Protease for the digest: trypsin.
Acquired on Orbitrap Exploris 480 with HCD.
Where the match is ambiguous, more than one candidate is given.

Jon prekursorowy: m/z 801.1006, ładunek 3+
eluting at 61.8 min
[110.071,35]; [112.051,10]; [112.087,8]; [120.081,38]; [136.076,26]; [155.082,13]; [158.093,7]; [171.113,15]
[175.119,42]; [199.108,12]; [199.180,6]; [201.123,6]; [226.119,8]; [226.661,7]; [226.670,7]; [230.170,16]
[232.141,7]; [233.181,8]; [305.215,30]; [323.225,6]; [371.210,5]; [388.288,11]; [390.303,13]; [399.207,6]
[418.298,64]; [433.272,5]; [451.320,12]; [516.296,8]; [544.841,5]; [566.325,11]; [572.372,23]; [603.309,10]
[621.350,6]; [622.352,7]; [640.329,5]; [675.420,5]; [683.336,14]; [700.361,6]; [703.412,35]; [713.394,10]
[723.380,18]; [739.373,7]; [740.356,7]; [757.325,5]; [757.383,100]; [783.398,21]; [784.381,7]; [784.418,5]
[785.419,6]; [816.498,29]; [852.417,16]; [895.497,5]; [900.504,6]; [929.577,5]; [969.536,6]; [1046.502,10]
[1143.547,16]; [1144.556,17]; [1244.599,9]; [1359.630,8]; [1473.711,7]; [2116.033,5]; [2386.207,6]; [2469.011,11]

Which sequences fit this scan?
[TMTpro]-IPGMLIIDTPGHESFSNLR
Estimated confidence: 99%

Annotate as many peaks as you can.
Imm-H 110.071
Imm-R-NH3 112.087
Imm-F 120.081
PG internal 155.082
y1-NH3 158.093
TP-CO internal 171.113
y1 175.119
TP internal 199.108
tag ion 305.215
a1 390.303
PGML internal 399.207
b1 418.298
b3 572.372
a4 675.420
b4 703.412
y6 723.380
b5 816.498
y7 852.417
b6 929.577
y9 1046.502
y10 1143.547
y10 13C 1144.556
y11 1244.599
y12 1359.630

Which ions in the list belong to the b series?
b1, b3, b4, b5 and b6.

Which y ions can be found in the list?
y1, y6, y7, y9, y10, y11 and y12.